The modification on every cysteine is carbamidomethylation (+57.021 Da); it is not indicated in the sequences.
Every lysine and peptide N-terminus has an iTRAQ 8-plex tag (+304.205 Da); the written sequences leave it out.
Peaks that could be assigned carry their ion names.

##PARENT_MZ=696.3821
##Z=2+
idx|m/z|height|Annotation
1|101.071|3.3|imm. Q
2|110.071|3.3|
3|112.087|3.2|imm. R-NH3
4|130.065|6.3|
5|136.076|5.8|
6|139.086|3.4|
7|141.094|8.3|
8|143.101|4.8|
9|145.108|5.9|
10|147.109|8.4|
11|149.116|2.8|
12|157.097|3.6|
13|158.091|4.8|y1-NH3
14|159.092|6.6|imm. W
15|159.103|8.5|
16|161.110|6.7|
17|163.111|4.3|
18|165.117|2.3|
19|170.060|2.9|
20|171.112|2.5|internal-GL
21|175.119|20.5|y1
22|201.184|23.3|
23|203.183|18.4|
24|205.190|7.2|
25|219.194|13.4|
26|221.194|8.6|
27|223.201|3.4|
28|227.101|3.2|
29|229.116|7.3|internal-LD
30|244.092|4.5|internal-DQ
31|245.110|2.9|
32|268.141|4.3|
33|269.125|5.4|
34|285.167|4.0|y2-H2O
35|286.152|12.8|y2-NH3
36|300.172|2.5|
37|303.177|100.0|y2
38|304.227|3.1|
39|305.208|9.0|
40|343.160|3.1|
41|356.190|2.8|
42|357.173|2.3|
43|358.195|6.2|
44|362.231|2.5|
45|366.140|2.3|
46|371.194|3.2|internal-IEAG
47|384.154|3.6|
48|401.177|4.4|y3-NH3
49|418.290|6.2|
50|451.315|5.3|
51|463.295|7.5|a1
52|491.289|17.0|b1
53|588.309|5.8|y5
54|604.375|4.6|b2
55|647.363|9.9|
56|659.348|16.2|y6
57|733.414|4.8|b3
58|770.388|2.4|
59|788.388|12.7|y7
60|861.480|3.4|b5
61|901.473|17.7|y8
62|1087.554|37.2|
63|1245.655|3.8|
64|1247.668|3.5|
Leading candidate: WIEAGLDQR, 99%
PTMs: only the fixed ones
Explained intensity: 49%
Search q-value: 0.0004
Species: Phaeodactylum tricornutum

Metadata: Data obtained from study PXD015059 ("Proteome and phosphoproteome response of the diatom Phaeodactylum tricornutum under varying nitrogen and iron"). The sample was prepared from Phaeodactylum tricornutum. Recorded for this sample: material: cells. Digestion: trypsin. Instrument | LTQ Orbitrap Velos.